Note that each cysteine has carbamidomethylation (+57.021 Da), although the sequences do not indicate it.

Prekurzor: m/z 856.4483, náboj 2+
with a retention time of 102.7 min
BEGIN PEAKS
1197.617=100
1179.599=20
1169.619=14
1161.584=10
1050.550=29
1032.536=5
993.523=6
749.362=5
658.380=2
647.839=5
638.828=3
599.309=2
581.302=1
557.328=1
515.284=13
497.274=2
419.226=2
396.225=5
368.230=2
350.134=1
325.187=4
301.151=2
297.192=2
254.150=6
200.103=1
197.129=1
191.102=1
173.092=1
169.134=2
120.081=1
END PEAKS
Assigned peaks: y2 at 191.10, y6 at 515.28, b5 at 557.33, b6 at 658.38, b9 at 993.52, b9++ at 497.27, b10 at 1050.55, b11 at 1197.62, b11++ at 599.31, b12++ at 647.84, y2-H2O at 173.09, y4-H2O at 301.15, b10-H2O at 1032.54, b11-H2O at 1179.60, b12-H2O++ at 638.83, a11 at 1169.62, internal PV-CO at 169.13, internal PV at 197.13, internal GAA at 200.10, internal PVG at 254.15, internal PVGA at 325.19, internal PVGAA at 396.23, F immonium at 120.08
Peptide: KLDSLTTSFGFPVGAAT
ID confidence: 90%
Modified residues: none
Chemical formula: C78H122N18O25
Theoretical neutral mass: 1710.8829 Da
Matched intensity: 91%
Backbone bonds with an ion: 7 of 16
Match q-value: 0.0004
Taxon: Homo sapiens
Cleavage: one end was not made by the enzyme

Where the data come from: Material from Homo sapiens was analysed. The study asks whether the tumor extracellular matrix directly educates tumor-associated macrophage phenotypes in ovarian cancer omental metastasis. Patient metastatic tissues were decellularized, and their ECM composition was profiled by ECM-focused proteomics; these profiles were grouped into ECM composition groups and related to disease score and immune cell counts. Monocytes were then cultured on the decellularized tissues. Decellularized tissue sections; ECM enriched, solubilized in 8 M urea, reduced, alkylated, Lys-C and trypsin digested; label-free nanoUPLC-MS/MS (Orbitrap), Mascot search. Conditions of this sample: clinical group: ovarian cancer metastasis; extract: ECM enrichment, urea solubilization, trypsin digest. Digest: trypsin. Acquisition was done on Q Exactive.